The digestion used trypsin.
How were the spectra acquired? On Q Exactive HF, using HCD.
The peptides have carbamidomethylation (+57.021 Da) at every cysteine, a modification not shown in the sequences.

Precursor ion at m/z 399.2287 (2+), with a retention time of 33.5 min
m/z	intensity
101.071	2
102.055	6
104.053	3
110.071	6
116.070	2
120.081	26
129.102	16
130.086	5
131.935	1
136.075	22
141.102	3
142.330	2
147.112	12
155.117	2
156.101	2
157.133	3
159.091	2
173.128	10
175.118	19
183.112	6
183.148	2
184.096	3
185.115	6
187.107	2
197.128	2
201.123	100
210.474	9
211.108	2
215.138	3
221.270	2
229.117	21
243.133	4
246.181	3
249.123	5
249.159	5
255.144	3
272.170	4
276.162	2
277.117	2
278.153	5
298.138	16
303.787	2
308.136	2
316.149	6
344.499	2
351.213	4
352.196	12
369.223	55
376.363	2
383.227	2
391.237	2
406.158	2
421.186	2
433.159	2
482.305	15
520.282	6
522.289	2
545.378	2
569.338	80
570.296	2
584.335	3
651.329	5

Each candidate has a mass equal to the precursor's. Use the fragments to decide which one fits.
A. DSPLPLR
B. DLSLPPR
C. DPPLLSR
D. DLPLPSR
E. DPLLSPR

Selected: B, DLSLPPR. Counting the matched b and y ions gives 1 for A, 7 for B, 1 for C, 3 for D and 2 for E.

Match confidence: near certain
Identified fragments: y1 (175.118), a2 (201.123), b2-H2O (211.108), b2 (229.117), y2-NH3 (255.144), y2 (272.170), b3-H2O (298.138), b3 (316.149), y3-H2O (351.213), y3-NH3 (352.196), y3 (369.223), y4 (482.305), y5 (569.338)